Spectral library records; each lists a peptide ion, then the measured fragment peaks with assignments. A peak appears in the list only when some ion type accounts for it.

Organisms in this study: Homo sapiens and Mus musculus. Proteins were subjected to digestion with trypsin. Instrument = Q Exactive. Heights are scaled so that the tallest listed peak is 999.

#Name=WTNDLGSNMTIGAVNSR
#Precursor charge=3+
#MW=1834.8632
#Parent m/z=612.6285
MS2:
- 159.092: 135 (immonium W)
- 171.113: 17 (int. LG)
- 175.119: 62 (y1)
- 202.083: 15 (int. SN)
- 262.152: 16 (y2)
- 288.134: 19 (b2)
- 331.123: 17 (int. TND)
- 359.167: 21 (y3-NH3)
- 376.193: 69 (y3)
- 475.262: 112 (y4)
- 500.184: 16 (b4-NH3)
- 517.206: 16 (b4)
- 546.301: 105 (y5)
- 586.290: 21 (y6-NH3)
- 603.321: 999 (y6)
- 630.290: 32 (b5)
- 716.403: 374 (y7)
- 817.454: 162 (y8)
- 871.360: 38 (b8-NH3)
- 888.390: 32 (b8)
END
Match confidence: near certain

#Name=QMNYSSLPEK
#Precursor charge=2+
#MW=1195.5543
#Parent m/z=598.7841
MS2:
- 129.102: 145 (y1-H2O)
- 130.086: 115 (y1-NH3)
- 136.075: 105 (immonium Y)
- 147.113: 216 (y1)
- 227.103: 174 (int. PE)
- 232.111: 91 (a2)
- 242.096: 82 (b2-H2O)
- 243.079: 100 (b2-NH3)
- 260.106: 49 (b2)
- 276.156: 70 (y2)
- 355.198: 62 (y3-H2O)
- 356.139: 49 (b3-H2O)
- 357.122: 351 (b3-NH3)
- 373.208: 999 (y3)
- 486.294: 109 (y4)
- 520.186: 75 (b4-NH3)
- 573.328: 82 (y5)
- 660.356: 435 (y6)
- 806.353: 78 (b7-H2O)
- 823.419: 167 (y7)
- 937.461: 274 (y8)
END
Match confidence: near certain